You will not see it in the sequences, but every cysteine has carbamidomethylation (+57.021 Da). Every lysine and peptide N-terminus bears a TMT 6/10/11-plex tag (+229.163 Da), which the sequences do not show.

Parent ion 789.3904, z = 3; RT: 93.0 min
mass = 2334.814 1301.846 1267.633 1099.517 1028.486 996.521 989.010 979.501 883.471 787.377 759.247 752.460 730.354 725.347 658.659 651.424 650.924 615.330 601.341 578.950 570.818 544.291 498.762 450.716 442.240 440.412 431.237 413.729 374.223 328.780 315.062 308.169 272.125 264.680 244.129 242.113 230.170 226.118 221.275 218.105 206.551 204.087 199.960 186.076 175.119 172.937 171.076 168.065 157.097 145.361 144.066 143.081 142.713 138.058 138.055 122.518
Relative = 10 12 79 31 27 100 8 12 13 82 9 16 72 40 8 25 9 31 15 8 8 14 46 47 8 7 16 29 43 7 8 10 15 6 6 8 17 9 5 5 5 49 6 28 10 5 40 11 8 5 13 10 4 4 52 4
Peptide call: GSP(+15.99)GADGP(+15.99)AGAP(+15.99)GTP(+15.99)GPQGIAGQR
How sure: moderate
Identified fragments:
996.521	y10
787.377	b7
1267.633	y13
730.354	b6
498.762	y10^2+
374.223	b2
171.076	internal P(+15.99)G
615.330	b5
1099.517	b11
413.729	y8^2+
1028.486	b10
230.170	intact tag
431.237	y4
272.125	internal P(+15.99)GT
601.341	y6
544.291	b4
883.471	y9
979.501	y10-NH3
143.081	internal P(+15.99)G-CO
175.119	y1
226.118	internal PQ
442.240	y9^2+
242.113	internal P(+15.99)GA

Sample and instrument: In terms of species, the sample is from Homo sapiens. The sample: material: lung tissue; clinical group: never-smoker lung adenocarcinoma without EGFR or ALK alteration; extract: tryptic peptides, high-pH reversed-phase fraction, global proteome; fraction: 16. Digestion of the proteins employed trypsin. The instrument in this experiment was Q Exactive; ions were fragmented by HCD.